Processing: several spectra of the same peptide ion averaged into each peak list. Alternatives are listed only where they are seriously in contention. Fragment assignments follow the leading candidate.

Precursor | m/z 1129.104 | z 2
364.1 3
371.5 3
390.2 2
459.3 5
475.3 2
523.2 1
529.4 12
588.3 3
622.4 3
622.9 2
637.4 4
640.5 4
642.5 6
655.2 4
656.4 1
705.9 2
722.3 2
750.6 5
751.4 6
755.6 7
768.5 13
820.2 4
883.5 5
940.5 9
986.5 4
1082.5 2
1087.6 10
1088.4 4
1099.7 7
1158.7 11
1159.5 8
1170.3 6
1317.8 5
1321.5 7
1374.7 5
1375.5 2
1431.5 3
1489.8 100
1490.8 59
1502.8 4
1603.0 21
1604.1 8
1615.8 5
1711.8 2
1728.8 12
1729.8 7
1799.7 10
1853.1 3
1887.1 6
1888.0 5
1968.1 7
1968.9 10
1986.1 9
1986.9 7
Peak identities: [(371.5, "y3"), (475.3, "b4-NH3"), (529.4, "y5"), (637.4, "b5-H2O"), (642.5, "y6"), (655.2, "b5"), (750.6, "b6-H2O"), (751.4, "b6-NH3"), (755.6, "y7"), (768.5, "b6"), (940.5, "y10"), (1082.5, "b9-NH3"), (1087.6, "y11"), (1088.4, "y11 iso1"), (1099.7, "b9"), (1158.7, "y12"), (1159.5, "y12 iso1"), (1317.8, "b11"), (1431.5, "b13"), (1489.8, "y15"), (1490.8, "y15 iso1"), (1502.8, "b14"), (1603.0, "y16"), (1604.1, "y16 iso1"), (1615.8, "b15"), (1728.8, "b16"), (1729.8, "b16 iso1"), (1799.7, "b17"), (1853.1, "y18"), (1887.1, "b18"), (1888.0, "b18 iso1"), (1968.1, "b19-H2O"), (1968.9, "b19-NH3"), (1986.1, "b19"), (1986.9, "b19 iso1")]
ID: IYQSYIPAYAFGGALIASVPR (very strong, 99%)
Modified residues: none
Calculated monoisotopic mass: 2256.1943 Da
Intensity explained: 86%
Source protein: Altered inheritance of mitochondria protein 19 homolog (aim19, Q9UUF4)
Protein's organism: Schizosaccharomyces pombe

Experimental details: Sample source (organism): Schizosaccharomyces pombe. Which fragmentation method? CID. Fragment m/z values are accurate only to about 0.5.